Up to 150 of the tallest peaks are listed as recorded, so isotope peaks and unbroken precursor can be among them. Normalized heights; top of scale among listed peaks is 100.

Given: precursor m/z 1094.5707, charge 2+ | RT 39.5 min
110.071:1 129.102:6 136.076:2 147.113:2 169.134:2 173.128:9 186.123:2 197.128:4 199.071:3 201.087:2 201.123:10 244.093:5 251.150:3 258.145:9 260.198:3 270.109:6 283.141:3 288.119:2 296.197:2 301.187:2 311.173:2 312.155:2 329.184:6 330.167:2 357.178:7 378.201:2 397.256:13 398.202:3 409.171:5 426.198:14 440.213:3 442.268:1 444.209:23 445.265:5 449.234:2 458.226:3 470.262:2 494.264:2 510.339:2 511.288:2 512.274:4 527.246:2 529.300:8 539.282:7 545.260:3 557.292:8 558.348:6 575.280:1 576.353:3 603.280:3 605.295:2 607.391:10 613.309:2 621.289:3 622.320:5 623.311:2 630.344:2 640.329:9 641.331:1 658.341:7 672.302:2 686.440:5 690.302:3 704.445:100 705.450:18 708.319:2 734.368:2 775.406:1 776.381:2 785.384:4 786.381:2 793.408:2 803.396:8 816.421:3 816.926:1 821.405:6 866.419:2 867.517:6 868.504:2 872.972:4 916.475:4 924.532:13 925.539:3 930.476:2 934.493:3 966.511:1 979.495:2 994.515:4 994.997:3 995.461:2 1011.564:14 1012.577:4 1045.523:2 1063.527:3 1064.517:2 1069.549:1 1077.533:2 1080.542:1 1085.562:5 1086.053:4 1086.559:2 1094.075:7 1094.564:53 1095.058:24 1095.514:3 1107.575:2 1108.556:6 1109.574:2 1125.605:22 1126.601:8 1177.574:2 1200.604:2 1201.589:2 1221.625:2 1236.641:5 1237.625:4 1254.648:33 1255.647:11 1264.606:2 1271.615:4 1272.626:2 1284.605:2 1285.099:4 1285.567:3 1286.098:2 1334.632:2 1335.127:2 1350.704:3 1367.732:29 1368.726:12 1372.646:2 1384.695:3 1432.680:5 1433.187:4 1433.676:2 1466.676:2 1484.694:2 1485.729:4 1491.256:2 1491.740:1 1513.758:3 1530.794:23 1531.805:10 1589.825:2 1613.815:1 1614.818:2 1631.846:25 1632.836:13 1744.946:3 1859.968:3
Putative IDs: {"SLGADITYLENSGYPPLHIK": "almost certain"}
Mods: none; Chemical formula: C100H154N24O31; Error: +2.6 ppm; Cleavages seen: 18 of 19; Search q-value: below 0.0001; Protein: 3-phosphoshikimate 1-carboxyvinyltransferase (aroA, F0RDQ4); Location: 110-129; Observed mass: 2187.127 Da; Residues the ladder does not order: S1-L2
Assignments: 110.071 is immonium H, 129.102 is y1-18, 136.076 is immonium Y, 147.113 is y1, 173.128 is a2, 201.123 is b2, 244.093 is internal EN, 251.150 is internal LH, 258.145 is b3, 260.198 is y2, 301.187 is a4, 311.173 is b4-18, 312.155 is internal DIT-18, 329.184 is b4, 330.167 is internal DIT, 357.178 is internal LEN, 378.201 is internal ITY, 397.256 is y3, 426.198 is b5-18, 444.209 is b5, 510.339 is y4, 529.300 is a6, 539.282 is b6-18, 557.292 is b6, 607.391 is y5, 630.344 is a7, 640.329 is b7-18, 641.331 is b7-18 M+1, 658.341 is b7, 704.445 is y6, 705.450 is y6 M+1, 793.408 is a8, 803.396 is b8-18, 816.421 is y14^2, 816.926 is y14^2 M+1, 821.405 is b8, 867.517 is y7, 872.972 is y15^2, 916.475 is b9-18, 924.532 is y8, 925.539 is y8 M+1, 930.476 is y16^2, 934.493 is b9, 994.515 is y18^2, 1011.564 is y9, 1045.523 is b10-18, 1063.527 is b10, 1085.562 is parent-18^2, 1094.564 is parent^2, 1095.058 is parent^2 M+1, 1125.605 is y10, 1126.601 is y10 M+1, 1177.574 is b11, 1236.641 is y11-18, 1237.625 is y11-17, 1254.648 is y11, 1255.647 is y11 M+1, 1264.606 is b12, 1350.704 is y12-17, 1367.732 is y12, 1368.726 is y12 M+1, 1466.676 is b14-18, 1484.694 is b14, 1513.758 is y13-17, 1530.794 is y13, 1531.805 is y13 M+1, 1614.818 is y14-17, 1631.846 is y14, 1632.836 is y14 M+1, 1859.968 is y16

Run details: Species in the dataset: Cellulophaga lytica and Pseudosulfitobacter pseudonitzschiae. The protease used was trypsin. Measured on Orbitrap Exploris 480 (HCD).